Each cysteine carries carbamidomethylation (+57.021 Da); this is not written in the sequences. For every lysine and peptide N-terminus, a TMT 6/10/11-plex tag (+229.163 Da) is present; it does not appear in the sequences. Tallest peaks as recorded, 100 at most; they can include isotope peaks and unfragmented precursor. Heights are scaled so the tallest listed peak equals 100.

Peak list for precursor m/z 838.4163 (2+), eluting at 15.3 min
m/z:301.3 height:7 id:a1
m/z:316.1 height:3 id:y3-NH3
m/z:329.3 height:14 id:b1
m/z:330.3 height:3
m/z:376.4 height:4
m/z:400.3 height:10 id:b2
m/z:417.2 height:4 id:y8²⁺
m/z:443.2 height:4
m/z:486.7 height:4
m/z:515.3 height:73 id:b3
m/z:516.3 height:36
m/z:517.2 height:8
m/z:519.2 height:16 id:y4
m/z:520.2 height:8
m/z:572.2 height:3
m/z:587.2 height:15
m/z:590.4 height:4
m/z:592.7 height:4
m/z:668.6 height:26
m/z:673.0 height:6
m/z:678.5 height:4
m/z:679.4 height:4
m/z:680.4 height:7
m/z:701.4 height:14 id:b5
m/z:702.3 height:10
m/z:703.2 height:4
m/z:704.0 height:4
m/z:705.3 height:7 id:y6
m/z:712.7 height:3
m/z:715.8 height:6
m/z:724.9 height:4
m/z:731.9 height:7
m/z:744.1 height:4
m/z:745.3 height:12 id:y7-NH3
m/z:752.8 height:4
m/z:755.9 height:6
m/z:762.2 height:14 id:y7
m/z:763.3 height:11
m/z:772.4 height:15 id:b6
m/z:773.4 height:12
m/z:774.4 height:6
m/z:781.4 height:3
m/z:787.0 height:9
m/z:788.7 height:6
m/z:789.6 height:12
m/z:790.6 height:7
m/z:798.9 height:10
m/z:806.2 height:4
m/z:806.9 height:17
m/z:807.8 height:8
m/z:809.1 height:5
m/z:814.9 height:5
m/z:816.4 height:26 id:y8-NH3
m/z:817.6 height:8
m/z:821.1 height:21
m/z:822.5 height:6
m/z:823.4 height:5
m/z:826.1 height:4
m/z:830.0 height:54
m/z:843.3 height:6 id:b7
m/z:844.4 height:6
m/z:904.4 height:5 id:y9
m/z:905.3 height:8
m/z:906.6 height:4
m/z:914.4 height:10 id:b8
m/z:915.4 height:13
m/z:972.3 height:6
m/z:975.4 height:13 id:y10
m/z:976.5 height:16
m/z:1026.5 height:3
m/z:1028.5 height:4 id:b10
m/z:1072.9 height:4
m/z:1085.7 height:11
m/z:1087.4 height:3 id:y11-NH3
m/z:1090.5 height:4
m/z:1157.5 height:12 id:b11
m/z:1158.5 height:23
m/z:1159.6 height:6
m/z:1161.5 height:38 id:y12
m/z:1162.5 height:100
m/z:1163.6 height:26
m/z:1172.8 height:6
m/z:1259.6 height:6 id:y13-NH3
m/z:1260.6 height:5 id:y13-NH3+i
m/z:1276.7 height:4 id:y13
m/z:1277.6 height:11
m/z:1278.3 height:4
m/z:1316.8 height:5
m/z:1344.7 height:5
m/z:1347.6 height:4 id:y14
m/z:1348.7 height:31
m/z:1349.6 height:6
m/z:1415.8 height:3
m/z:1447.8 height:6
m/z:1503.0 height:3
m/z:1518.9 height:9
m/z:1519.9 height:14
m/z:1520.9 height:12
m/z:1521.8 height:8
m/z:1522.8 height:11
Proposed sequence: VADGEAAAGGEWASR, probability 99%
Modified residues: only the fixed ones; Elemental formula: C68[13C]4H111N20[15N]O25; Calculated monoisotopic mass: 1674.8165 Da; Explained intensity: 30%; Cleavages seen: 10 of 14; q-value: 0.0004; Taxon: Homo sapiens; Neutral mass: 1674.818 Da

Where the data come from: This sample is of Homo sapiens origin. The study maps proteins near the angiotensin II type 1 receptor (AT1R) after stimulation with six ligands of different bias (full agonist, partial agonist, G protein-biased and beta-arrestin-biased agonists) at 90 s, 10 min and 60 min, using APEX peroxidase proximity labeling in receptor-overexpressing cells. Biotinylated proteins were enriched and quantified by multiplexed TMT proteomics, with four independent experiments per time point. For digestion, trypsin was used. Fragmented using CID. Fragment masses are of low resolution, good to about 0.5 m/z.